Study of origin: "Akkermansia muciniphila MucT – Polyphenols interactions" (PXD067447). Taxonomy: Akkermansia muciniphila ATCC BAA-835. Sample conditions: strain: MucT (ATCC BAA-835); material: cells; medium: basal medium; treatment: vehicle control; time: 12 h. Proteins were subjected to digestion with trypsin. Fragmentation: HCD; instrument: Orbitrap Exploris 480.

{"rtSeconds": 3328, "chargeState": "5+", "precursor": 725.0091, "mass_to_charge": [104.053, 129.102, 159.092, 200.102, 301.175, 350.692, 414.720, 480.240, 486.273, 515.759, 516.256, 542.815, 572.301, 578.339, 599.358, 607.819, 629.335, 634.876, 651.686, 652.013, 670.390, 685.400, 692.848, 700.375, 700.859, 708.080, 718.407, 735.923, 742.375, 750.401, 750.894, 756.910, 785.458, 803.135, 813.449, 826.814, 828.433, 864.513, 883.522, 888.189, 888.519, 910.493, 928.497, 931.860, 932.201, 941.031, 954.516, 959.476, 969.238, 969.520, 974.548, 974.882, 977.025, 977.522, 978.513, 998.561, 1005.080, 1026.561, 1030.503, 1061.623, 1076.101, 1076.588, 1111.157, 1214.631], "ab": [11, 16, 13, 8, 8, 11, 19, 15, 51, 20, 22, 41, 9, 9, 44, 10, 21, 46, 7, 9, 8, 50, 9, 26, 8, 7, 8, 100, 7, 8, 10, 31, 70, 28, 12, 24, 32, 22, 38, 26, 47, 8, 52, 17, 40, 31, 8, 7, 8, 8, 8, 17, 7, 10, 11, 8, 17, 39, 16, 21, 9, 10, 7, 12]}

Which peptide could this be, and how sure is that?
SRGQSLAQMALAWVLKDPVVTTALIGASRPSQIR (prob. 99%)

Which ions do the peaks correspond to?
104.053	imm. M
159.092	imm. W
200.102	int. AQ
350.692	b7^2
414.720	b8^2
480.240	b9^2
486.273	y9^2
515.759	b10^2
516.256	b5
542.815	y10^2
572.301	b11^2
599.358	y11^2
607.819	b12^2
629.335	b6
634.876	y12^2
651.686	b18^3
670.390	y19^3
685.400	y13^2
700.375	b7
700.859	b13^2
708.080	y20^3
735.923	y14^2
750.401	b14^2
785.458	y15^2
803.135	y22^3
826.814	y23^3
828.433	b8
864.513	y24^3
883.522	y17^2
888.189	y25^3
888.519	y25^3 isotope
928.497	b17^2
931.860	y26^3
932.201	y26^3 isotope
941.031	y18^2
954.516	y9-NH3
959.476	b9
974.548	y27^3
974.882	y27^3 isotope
977.025	b18^2
977.522	b18^2 isotope
1005.080	y19^2
1026.561	b19^2
1030.503	b10
1061.623	y20^2
1076.101	b20^2
1111.157	y21^2
1214.631	b12

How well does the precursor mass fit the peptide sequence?
The error is +2.9 ppm relative to the theoretical m/z of 725.0070.

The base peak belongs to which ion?
Assignment for m/z 735.923: y14^2, i.e. the last 14 residues (TTALIGASRPSQIR), charge 2+.

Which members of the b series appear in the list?
b5, b6, b7, b8, b9, b10, b11, b12, b13, b14, b17, b18, b19 and b20.

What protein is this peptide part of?
Aldo/keto reductase (Amuc_1527, B2ULG1), residues 271 to 304.